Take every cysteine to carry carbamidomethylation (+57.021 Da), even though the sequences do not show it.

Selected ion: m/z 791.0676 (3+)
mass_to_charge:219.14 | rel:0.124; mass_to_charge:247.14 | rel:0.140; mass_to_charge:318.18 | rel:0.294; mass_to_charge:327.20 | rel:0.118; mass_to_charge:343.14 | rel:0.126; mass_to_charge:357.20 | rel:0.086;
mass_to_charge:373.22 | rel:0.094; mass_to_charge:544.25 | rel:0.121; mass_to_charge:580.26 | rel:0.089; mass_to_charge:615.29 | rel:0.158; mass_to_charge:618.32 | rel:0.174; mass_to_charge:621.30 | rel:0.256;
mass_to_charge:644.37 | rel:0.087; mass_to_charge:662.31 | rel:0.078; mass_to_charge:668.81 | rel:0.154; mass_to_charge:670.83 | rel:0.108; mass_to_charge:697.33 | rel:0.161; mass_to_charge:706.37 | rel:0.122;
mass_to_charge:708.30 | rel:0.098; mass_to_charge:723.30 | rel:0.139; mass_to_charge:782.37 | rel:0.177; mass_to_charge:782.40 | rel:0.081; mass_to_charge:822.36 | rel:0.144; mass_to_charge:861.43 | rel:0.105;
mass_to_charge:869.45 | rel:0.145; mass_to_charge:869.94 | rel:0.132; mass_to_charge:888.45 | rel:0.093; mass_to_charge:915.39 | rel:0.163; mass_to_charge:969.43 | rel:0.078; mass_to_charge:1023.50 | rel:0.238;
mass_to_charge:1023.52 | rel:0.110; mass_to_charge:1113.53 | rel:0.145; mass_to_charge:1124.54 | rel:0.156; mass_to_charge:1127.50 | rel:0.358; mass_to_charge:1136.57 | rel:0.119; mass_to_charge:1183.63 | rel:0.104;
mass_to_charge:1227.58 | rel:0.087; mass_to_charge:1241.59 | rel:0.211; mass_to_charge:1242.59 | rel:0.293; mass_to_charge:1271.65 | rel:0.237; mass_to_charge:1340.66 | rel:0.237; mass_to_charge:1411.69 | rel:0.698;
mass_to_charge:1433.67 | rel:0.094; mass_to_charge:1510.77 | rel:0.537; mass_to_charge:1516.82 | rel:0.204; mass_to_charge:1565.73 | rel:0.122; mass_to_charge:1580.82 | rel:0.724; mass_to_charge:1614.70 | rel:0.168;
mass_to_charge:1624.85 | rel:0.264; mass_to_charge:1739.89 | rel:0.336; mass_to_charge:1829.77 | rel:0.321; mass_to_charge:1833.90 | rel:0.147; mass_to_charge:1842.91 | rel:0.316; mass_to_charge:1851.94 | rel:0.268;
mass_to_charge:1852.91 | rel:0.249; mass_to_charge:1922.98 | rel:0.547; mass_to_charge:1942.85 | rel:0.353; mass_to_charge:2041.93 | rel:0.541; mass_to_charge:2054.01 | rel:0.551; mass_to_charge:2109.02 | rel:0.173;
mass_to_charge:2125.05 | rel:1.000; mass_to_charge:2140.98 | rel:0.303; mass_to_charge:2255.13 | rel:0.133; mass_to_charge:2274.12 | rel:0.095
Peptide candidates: {"VFAMANNLVAVQNEHICEAIK": "99%"}
Calculated monoisotopic mass: 2370.1824 Da
Mass error: -0.6 ppm
Matched intensity: 42%
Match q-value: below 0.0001
Precursor neutral mass: 2370.181 Da
Order taken from the database: N7-L8, N13-K21
Ion assignments:
* 1113.53 = y9
* 1241.59 = y10
* 621.30 = y10^2
* 1340.66 = y11
* 670.83 = y11^2
* 1411.69 = y12
* 1510.77 = y13
* 869.45 = y15^2
* 1851.94 = y16
* 1922.98 = y17
* 2054.01 = y18
* 2125.05 = y19
* 1136.57 = y20^2
* 247.14 = b2
* 318.18 = b3
* 861.43 = b8
* 662.31 = y11-17^2
* 1833.90 = y16-18
* 2255.13 = y20-17
* 1242.59 = y10 M+1
Probably mixed in: NLVVITDGDSHDDVEDAADVLR [z=3] - b3 327.20, y6 644.37, y8 888.45, y17 1829.77, y18 1942.85, y19 2041.93, y20 2140.98

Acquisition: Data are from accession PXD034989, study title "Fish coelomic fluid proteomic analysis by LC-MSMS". Proteolytic enzyme: trypsin. MS instrument: timsTOF Pro.